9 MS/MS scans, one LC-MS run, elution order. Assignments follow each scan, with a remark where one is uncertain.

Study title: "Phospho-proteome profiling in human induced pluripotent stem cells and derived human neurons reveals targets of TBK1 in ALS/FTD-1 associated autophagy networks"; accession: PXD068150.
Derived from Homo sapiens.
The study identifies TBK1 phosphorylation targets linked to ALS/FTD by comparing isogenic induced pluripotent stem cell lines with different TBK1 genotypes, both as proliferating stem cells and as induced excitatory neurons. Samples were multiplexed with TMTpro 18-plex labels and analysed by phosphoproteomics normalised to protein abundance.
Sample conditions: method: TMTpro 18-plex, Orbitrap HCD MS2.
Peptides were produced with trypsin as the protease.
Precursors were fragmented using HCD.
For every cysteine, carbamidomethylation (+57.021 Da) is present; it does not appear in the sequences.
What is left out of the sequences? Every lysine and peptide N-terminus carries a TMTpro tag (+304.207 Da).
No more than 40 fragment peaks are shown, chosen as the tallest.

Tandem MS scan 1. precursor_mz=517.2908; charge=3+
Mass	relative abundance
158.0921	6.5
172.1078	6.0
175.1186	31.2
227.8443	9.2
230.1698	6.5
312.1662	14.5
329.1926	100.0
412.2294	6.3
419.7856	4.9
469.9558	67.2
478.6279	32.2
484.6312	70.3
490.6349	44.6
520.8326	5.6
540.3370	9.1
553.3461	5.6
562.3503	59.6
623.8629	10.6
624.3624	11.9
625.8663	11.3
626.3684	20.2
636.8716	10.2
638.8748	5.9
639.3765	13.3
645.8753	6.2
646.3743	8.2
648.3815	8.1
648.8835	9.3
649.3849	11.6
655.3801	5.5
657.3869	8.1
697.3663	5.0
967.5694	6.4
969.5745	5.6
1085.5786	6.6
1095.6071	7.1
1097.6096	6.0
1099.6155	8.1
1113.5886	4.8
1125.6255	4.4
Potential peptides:
* KTTTT[Phospho]PGR | high
Modified residues: phosphorylation on T5
Precursor neutral mass: 1548.851 Da
Order not fixed by the main ion series: K1-T2, P6-G7
Annotated peaks: 175.1186 = y1, 329.1926 = y3, 419.7856 = b2^2, 520.8326 = b4^2, 158.0921 = y1-NH3, 312.1662 = y3-NH3, 412.2294 = y4-H3PO4, 562.3503 = b5-H3PO4^2, 639.3765 = b7-H3PO4^2, 484.6312 = prec-H3PO4^3

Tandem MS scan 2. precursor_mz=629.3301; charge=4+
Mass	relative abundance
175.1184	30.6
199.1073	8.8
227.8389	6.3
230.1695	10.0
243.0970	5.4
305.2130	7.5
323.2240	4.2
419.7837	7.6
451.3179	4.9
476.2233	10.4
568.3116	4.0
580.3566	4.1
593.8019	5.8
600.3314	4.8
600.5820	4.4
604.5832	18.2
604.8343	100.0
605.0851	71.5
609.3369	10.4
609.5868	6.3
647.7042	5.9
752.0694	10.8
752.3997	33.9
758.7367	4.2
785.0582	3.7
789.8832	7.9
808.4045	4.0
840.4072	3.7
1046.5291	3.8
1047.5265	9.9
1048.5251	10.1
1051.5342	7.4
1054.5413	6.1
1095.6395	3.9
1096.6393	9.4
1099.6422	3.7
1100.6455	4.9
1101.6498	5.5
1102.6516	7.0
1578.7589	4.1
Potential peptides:
* KTPCGEGS[Phospho]KTWDR | low
* KTPCGEGSKT[Phospho]WDR | low
The peaks do not settle the modification site.
Precursor neutral mass: 2513.291 Da
Annotated peaks (best match): 175.1184 = y1, 476.2233 = y3, 419.7837 = b2^2, 1095.6395 = b4, 568.3116 = y7-H3PO4^2, 1578.7589 = y11-H3PO4, 789.8832 = y11-H3PO4^2, 840.4072 = y12-H3PO4^2, 604.8343 = prec-H3PO4^4, 305.2130 = cleaved tag, 605.0851 = prec-H3PO4^4 M+1

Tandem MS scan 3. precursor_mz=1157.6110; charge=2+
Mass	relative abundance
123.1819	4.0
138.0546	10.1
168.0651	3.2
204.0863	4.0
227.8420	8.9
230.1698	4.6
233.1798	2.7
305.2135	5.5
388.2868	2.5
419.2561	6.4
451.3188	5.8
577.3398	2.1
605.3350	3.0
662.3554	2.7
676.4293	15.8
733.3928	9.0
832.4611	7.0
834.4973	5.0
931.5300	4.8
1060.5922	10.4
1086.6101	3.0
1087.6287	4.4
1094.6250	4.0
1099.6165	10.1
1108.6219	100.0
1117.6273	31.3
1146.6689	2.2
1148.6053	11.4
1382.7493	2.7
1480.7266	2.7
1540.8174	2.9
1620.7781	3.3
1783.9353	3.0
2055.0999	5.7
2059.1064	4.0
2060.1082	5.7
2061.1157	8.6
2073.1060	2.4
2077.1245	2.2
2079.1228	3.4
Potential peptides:
* NWGAVVRS[Phospho]PEGTPQK | very high
Modified residues: phosphorylation on S8
Precursor neutral mass: 2313.207 Da
Order not fixed by the main ion series: P9-E10, G11-T12, P13-Q14
Annotated peaks: 451.3188 = y1, 676.4293 = y3, 834.4973 = y5, 1060.5922 = y7, 419.2561 = b1, 605.3350 = b2, 662.3554 = b3, 733.3928 = b4, 832.4611 = b5, 931.5300 = b6, 1087.6287 = b7, 1480.7266 = b10, 1382.7493 = b10-H3PO4, 1540.8174 = b12-H3PO4, 1620.7781 = b12-H2O, 577.3398 = a2, 1108.6219 = prec-H3PO4^2, 1148.6053 = prec-H2O^2, 305.2135 = cleaved tag

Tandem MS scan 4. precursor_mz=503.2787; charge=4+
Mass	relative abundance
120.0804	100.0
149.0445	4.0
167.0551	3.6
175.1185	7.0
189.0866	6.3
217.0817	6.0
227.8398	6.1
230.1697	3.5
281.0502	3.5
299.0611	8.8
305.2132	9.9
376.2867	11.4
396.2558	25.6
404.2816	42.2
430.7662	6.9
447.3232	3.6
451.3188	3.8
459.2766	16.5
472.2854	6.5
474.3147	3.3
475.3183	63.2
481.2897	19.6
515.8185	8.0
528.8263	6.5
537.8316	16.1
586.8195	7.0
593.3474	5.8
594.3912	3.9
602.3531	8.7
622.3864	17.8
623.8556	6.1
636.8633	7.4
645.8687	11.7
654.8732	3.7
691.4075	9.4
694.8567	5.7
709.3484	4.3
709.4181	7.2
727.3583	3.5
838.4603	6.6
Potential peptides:
* VAFSEITS[Phospho]PSKR | very high
Modified residues: phosphorylation on S8
Precursor neutral mass: 2009.086 Da
Order not fixed by the main ion series: I6-S8, P9-K11
Annotated peaks: 175.1185 = y1, 396.2558 = y4^2, 586.8195 = y7^2, 694.8567 = y9^2, 404.2816 = b1, 475.3183 = b2, 622.3864 = b3, 709.4181 = b4, 838.4603 = b5, 430.7662 = y5-H3PO4^2, 481.2897 = y6-H3PO4^2, 537.8316 = y7-H3PO4^2, 602.3531 = y8-H3PO4^2, 645.8687 = y9-H3PO4^2, 691.4075 = b4-H2O, 376.2867 = a1, 447.3232 = a2, 594.3912 = a3, 189.0866 = int(SE-CO), 217.0817 = int(SE), 120.0804 = imm(F), 305.2132 = cleaved tag

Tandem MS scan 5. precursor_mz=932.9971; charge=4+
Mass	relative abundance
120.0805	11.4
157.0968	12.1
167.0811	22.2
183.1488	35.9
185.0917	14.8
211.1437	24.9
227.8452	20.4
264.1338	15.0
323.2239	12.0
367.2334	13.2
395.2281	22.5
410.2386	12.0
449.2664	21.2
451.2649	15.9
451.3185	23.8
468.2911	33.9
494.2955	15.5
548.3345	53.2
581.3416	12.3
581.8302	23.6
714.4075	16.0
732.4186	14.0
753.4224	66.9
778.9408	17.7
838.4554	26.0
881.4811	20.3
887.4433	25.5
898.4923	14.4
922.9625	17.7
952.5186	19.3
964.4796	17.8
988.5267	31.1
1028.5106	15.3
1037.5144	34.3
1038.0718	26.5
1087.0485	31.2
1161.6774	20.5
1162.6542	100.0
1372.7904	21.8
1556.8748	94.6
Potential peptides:
* GSVPSPS[Phospho]PRPQALDATQVPSPLPLAQPSTPPVR | high
Modified residues: phosphorylation on S7
Precursor neutral mass: 3727.959 Da
Order not fixed by the main ion series: G1-S2, P4-S5, P6-D14, T16-Q17, P19-S20, P21-L22, P23-L24, P27-T29, P30-R33
Annotated peaks: 468.2911 = y4, 753.4224 = y7, 881.4811 = y8, 952.5186 = y9, 1162.6542 = y11, 581.8302 = y11^2, 1372.7904 = y13, 1556.8748 = y15, 778.9408 = y15^2, 449.2664 = b2, 548.3345 = b3, 732.4186 = b5, 887.4433 = b14^2, 922.9625 = b15^2, 1037.5144 = b17^2, 1087.0485 = b18^2, 451.2649 = y4-NH3, 714.4075 = b5-H2O, 898.4923 = b7-H3PO4, 838.4554 = b14-H3PO4^2, 964.4796 = b16-H2O^2, 988.5267 = b17-H3PO4^2, 1028.5106 = b17-H2O^2, 157.0968 = int(PS-CO), 167.0811 = int(PS-H2O), 183.1488 = int(PL-CO), 185.0917 = int(PS), 211.1437 = int(PL), 395.2281 = int(PSPL), 410.2386 = int(PQAL)

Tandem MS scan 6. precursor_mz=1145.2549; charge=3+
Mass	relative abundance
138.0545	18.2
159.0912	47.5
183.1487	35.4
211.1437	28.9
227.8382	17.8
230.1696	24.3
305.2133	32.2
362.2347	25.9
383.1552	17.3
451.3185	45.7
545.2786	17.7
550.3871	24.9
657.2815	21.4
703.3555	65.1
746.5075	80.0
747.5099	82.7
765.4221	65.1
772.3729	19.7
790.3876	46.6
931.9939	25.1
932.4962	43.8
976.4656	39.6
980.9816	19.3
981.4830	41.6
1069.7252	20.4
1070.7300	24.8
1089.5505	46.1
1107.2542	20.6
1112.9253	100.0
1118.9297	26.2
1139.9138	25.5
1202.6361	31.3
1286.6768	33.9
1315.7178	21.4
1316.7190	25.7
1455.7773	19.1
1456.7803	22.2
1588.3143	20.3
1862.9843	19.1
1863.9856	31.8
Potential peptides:
* GPEDSWLLLSAPGPTPASPRPAS[Phospho]PCGK | moderate
* GPEDSWLLLSAPGPTPAS[Phospho]PRPASPCGK | very low
The peaks do not settle the modification site.
Precursor neutral mass: 3432.743 Da
Annotated peaks (best match): 451.3185 = y1, 765.4221 = y4, 980.9816 = y16^2, 362.2347 = b1, 703.3555 = b4, 790.3876 = b5, 976.4656 = b6, 1089.5505 = b7, 1202.6361 = b8, 1315.7178 = b9, 1862.9843 = y16-H3PO4, 931.9939 = y16-H3PO4^2, 772.3729 = b5-H2O, 1455.7773 = b11-H2O, 159.0912 = imm(W), 305.2133 = cleaved tag, 932.4962 = y16-H3PO4^2 M+1, 981.4830 = y16^2 M+1, 1316.7190 = b9 M+1, 1456.7803 = b11-H2O M+1, 1863.9856 = y16-H3PO4 M+1

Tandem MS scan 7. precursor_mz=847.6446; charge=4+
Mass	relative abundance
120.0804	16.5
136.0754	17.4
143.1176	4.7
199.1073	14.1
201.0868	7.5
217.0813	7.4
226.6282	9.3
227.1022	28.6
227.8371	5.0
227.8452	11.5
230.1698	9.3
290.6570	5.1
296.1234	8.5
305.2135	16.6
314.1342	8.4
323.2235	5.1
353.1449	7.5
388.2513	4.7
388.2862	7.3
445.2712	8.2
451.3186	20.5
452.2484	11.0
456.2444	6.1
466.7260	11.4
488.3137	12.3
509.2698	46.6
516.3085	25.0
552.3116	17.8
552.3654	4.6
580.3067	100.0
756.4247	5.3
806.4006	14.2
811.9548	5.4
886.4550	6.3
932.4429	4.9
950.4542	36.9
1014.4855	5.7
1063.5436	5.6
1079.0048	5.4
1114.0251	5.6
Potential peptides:
* M[Oxidation]GAPESGLAEYLFDKHTLGDS[Phospho]DNES | very low
* M[Oxidation]GAPESGLAEYLFDKHTLGDSDNES[Phospho] | very low
* M[Oxidation]GAPESGLAEYLFDKHT[Phospho]LGDSDNES | very low
The peaks do not settle the modification site.
Precursor neutral mass: 3386.549 Da
Annotated peaks (best match): 452.2484 = b1, 509.2698 = b2, 580.3067 = b3, 806.4006 = b5, 950.4542 = b7, 1063.5436 = b8, 217.0813 = y2-H2O, 1114.0251 = y17-H3PO4^2, 445.2712 = b2-CH4SO, 516.3085 = b3-CH4SO, 886.4550 = b7-CH4SO, 932.4429 = b7-H2O, 552.3116 = a3, 199.1073 = int(PE-CO), 201.0868 = int(AE), 227.1022 = int(PE), 296.1234 = int(PES-H2O), 314.1342 = int(PES), 120.0804 = imm(F), 136.0754 = imm(Y), 305.2135 = cleaved tag

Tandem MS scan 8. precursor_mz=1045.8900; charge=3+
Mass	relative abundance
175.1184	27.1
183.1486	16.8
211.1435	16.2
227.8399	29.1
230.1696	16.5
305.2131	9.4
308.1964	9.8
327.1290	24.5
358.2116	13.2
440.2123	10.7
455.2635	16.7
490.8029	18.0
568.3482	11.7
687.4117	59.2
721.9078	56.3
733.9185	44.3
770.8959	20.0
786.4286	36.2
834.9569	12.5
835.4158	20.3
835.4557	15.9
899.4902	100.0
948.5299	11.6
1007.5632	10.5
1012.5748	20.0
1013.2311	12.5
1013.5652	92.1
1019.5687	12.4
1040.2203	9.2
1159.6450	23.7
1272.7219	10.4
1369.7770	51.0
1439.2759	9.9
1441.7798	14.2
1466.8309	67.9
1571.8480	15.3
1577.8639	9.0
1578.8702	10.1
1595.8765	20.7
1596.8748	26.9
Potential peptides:
* S[Phospho]SKSFSLDEPPLFIPDNIATIR | low
* SSKS[Phospho]FSLDEPPLFIPDNIATIR | very low
* SS[Phospho]KSFSLDEPPLFIPDNIATIR | very low
The peaks do not settle the modification site.
Precursor neutral mass: 3134.648 Da
Annotated peaks (best match): 175.1184 = y1, 687.4117 = y6, 899.4902 = y8, 1012.5748 = y9, 1159.6450 = y10, 1272.7219 = y11, 1369.7770 = y12, 1466.8309 = y13, 733.9185 = y13^2, 1595.8765 = y14, 770.8959 = b8^2, 835.4158 = b9^2, 1577.8639 = y14-H2O, 490.8029 = b4-H3PO4^2, 721.9078 = b8-H3PO4^2, 1571.8480 = b9-H3PO4, 786.4286 = b9-H3PO4^2, 834.9569 = b10-H3PO4^2, 1013.5652 = b13-H3PO4^2, 1013.2311 = prec-H3PO4^3, 1040.2203 = prec-NH3^3, 183.1486 = int(PL-CO), 211.1435 = int(PL), 308.1964 = int(PPL), 327.1290 = int(PDN), 358.2116 = int(PLF), 440.2123 = int(IPDN), 455.2635 = int(PPLF), 568.3482 = int(PPLFI), 305.2131 = cleaved tag, 835.4557 = b10-H3PO4^2 M+1, 1578.8702 = y14-H2O M+1, 1596.8748 = y14 M+1

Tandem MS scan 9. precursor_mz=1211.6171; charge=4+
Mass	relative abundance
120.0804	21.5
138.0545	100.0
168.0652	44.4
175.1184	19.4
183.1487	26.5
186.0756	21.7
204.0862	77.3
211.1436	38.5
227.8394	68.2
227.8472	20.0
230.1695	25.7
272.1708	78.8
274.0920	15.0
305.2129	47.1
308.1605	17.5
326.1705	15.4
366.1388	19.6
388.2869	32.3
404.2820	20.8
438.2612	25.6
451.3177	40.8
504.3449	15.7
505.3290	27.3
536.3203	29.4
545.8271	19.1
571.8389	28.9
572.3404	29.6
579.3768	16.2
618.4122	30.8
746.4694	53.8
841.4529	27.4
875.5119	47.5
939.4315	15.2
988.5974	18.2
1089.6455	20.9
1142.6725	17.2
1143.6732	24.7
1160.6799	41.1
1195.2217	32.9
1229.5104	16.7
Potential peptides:
* VTIQELTAPLLTTAQAKPGETQEEETNSGEEPFIET[Phospho]PR | high
Modified residues: phosphorylation on T36
Precursor neutral mass: 4842.439 Da
Order not fixed by the main ion series: P9-E31, P32-T36
Annotated peaks: 175.1184 = y1, 272.1708 = y2, 939.4315 = y7, 404.2820 = b1, 505.3290 = b2, 618.4122 = b3, 746.4694 = b4, 875.5119 = b5, 988.5974 = b6, 1089.6455 = b7, 1160.6799 = b8, 841.4529 = y7-H3PO4, 1142.6725 = b8-H2O, 120.0804 = imm(F), 305.2129 = cleaved tag